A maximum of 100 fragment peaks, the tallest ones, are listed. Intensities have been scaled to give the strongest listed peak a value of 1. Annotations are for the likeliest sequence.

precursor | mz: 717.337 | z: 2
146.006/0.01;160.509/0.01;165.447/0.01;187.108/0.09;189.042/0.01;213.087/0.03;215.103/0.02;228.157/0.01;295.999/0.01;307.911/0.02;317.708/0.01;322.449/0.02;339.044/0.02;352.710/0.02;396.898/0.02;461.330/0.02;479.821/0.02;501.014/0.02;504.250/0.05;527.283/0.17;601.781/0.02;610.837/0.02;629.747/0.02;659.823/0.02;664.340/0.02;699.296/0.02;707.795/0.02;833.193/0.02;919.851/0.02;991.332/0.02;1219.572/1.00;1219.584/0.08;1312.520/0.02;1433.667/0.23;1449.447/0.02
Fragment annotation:
y5+: 527.28
y6+ +H: 664.34
y9++ +SQQ: 504.25
y11+ +PD: 1219.57
y12++ +V: 659.82
b2+ +DV: 215.10
y11-NH3++: 601.78
a2+: 187.11
p+: 1433.67
int. PD: 213.09
Peptide: DVPDSQQHPGPEK
Certainty: strong
Alternative assignments: none
PTMs: none; Elemental formula: C60H92N18O23; Calculated monoisotopic mass: 1432.6583 Da; Share of listed intensity explained: 77%; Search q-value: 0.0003; From protein: Bromodomain-containing protein 4 (Brd4, Q9ESU6); Taxon: Mus musculus; Observed mass: 1432.659 Da; Residues the ladder does not order: P3-D4, S5-Q7, P9-K13

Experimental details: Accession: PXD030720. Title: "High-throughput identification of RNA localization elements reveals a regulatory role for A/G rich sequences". organism=Mus musculus. Sample conditions: material: RNA pull-down eluate from differentiated neuronal cell lysate; extract: desthiobiotinylated RNA affinity purification. The protein sample was treated with trypsin for digestion. Analysis was carried out on Q Exactive HF. Fragment m/z values are singly charged equivalents where a charge could be assigned, and as recorded otherwise.